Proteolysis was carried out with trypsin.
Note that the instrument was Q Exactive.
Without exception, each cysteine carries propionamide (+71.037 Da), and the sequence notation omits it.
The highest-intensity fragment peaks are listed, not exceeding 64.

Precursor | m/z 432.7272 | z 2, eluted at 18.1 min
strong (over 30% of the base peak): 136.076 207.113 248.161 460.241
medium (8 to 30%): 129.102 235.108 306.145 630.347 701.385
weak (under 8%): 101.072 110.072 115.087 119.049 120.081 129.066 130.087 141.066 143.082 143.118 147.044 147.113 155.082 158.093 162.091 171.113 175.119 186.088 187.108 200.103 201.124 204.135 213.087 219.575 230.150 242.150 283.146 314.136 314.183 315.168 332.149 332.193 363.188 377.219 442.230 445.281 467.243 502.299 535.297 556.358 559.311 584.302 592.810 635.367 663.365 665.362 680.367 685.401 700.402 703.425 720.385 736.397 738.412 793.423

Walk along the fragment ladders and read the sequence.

Converting the precursor at m/z 432.7272 (2+) to neutral mass gives 863.440 Da.

We read the y series from the C-terminus, starting from water plus a proton (19.018):
y1 147.113: +128.095 = K
y2 248.161: +101.048 = T
y3 363.188: +115.027 = D
y4 460.241: +97.053 = P
y5 559.311: +99.070 = V
y6 630.347: +71.036 = A
y7 701.385: +71.038 = A
Delta mass, final y ion to intact peptide (MH+): 163.06 = Y

Take a proton (1.007) as the start and read the b series from the N-terminus:
b2 235.108: +234.101 = a gap consistent with A + Y, or F + S, or H + P
b3 306.145: +71.037 = A

The match is YAAVPDTK (calculated mass 863.439 Da).

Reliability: almost certain
Labelled peaks: 115.087 int(AA-CO) | 129.102 y1-H2O | 130.087 y1-NH3 | 136.076 Y immonium | 143.082 int(AA) | 143.118 int(AV-CO) | 147.113 y1 | 171.113 int(AV) | 207.113 a2 | 213.087 int(PD) | 230.150 y2-H2O | 235.108 b2 | 242.150 int(AAV) | 248.161 y2 | 306.145 b3 | 314.136 int(PDT) | 363.188 y3 | 442.230 y4-H2O | 460.241 y4 | 559.311 y5 | 630.347 y6 | 701.385 y7